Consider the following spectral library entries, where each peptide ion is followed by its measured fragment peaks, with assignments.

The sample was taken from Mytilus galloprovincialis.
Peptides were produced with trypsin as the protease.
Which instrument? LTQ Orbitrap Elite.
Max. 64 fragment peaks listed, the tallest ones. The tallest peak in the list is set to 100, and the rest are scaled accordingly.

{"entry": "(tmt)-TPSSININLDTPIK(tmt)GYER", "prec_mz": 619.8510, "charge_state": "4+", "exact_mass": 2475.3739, "moz": [136.076,155.118,173.150,175.119,183.113,183.150,193.098,200.139,228.134,229.120,230.170,253.242,253.254,255.248,255.261,257.255,259.262,259.274,261.269,287.193,303.223,331.218,441.257,487.310,497.291,515.302,524.245,556.333,574.340,584.324,602.335,674.412,687.424,711.409,715.419,801.467,829.462,864.475,934.535,964.208,1028.595,1036.566,1038.572,1075.620,1083.557,1084.560,1091.640,1148.658,1152.587,1192.687,1252.065,1307.713,1360.702,1363.710,1377.713,1379.716,1394.361,1500.758,1517.823,1535.843,1545.824,1595.145,1647.199,1969.656], "height": [3,5,3,14,8,4,3,24,17,4,23,26,29,25,18,18,19,16,17,6,7,41,4,5,11,25,11,3,27,30,100,3,18,4,29,7,43,4,7,3,3,4,5,4,4,5,27,5,4,23,3,17,3,4,5,4,4,3,7,14,9,3,4,4], "ann": ["immonium Y","","","y1","","","","IN-CO internal","IN internal","LD internal","intact tag","","","","","","","","","","a1","b1","y5++","a3","b3-H2O","b3","y4","","a4","b4-H2O","b4","","a5","","b5","a6","b6","y5-NH3","","","","","b8-H2O","","","","y7","","","y8","","y9","","","","","","","y11-NH3","","","","",""]}
Match confidence: confident

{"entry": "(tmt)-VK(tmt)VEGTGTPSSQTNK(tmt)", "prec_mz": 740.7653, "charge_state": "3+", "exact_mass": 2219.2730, "moz": [230.170,248.181,251.248,253.254,254.115,257.255,259.261,259.274,261.268,289.153,329.240,370.095,376.193,376.277,379.845,400.306,444.276,444.316,444.609,457.806,490.320,509.065,523.536,532.375,536.838,555.592,565.353,574.284,591.367,593.862,615.877,678.029,686.495,699.415,719.420,735.286,755.571,772.084,793.702,806.455,809.412,893.484,898.789,898.871,901.334,927.634,983.211,990.538,1023.243,1044.687,1072.684,1080.796,1088.313,1090.362,1129.694,1181.667,1202.739,1377.865,1501.834,1545.932,1552.647,1644.187,1757.920,1979.768], "height": [17,3,10,27,3,16,7,6,17,2,2,2,2,2,2,2,17,100,33,2,6,2,2,2,3,2,6,2,5,3,6,2,2,2,3,2,2,2,2,2,2,4,2,2,2,2,2,8,2,4,3,2,2,2,3,3,14,2,2,2,2,3,2,3], "ann": ["intact tag","","","","","","","","","","b1","","","y1","","","","","","b4++","y2","","","","b6++","","b7++","","y3","","b8++","","b2","b10-NH3++","y4","","","","","y5","","y6","","","","","","y7","","","b6","","","","b7","","","","b11","","","","",""]}
Match confidence: confident